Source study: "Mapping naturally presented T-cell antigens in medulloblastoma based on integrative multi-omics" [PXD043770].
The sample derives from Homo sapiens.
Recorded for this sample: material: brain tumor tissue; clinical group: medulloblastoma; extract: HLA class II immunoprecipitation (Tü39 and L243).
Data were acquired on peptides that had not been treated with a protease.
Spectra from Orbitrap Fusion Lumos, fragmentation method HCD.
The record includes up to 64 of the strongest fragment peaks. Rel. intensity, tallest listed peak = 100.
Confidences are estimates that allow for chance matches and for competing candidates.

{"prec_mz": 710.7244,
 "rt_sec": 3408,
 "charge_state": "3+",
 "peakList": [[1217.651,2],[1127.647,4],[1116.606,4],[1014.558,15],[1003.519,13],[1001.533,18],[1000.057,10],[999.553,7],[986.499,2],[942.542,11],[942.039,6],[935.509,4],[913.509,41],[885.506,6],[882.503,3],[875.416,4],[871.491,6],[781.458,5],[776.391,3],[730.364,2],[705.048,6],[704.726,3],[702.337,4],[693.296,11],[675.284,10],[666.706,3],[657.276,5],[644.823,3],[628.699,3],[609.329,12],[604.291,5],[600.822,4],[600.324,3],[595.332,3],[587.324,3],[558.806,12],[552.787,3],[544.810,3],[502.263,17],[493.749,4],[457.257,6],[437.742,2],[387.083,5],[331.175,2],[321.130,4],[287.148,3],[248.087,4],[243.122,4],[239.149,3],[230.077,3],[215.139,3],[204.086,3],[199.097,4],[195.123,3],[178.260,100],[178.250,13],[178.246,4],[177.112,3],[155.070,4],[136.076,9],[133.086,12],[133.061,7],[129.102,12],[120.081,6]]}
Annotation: y2 +GG = 133.061, y3 +D = 248.087, y9 = 913.509, y9²⁺ = 457.257, y10 +T = 1014.558, y11 +I = 1127.647, y18²⁺ = 1001.533, b7²⁺ = 437.742, b8 +E = 1003.519, b8²⁺ = 502.263, b9 +I = 1116.606, b9²⁺ = 558.806, b10 +T = 1217.651, b10²⁺ = 609.329, b15²⁺ = 885.506, b16²⁺ +L = 942.039, b17²⁺ +D = 999.553, y3-H2O = 230.077, b8-NH3 = 986.499, b8-NH3²⁺ = 493.749, b10-H2O²⁺ = 600.324, precursor-H2O³⁺ = 704.726, precursor-NH3³⁺ = 705.048, int. IT = 215.139, Imm-Y = 136.076, b10-H2O²⁺ 13C = 600.822, b16²⁺ 13C = 942.542, b17²⁺ 13C = 1000.057
Leading candidate: KPERSYLEITPSRVILDGG, 0.90
Modified residues: none
Chemical formula: C94H156N26O30
Error: +1.5 ppm
Explained intensity: 47%
Bonds covered: 8 of 18
Precursor neutral mass: 2129.151 Da
Residues whose order the peaks leave open: P2-L7, P11-I15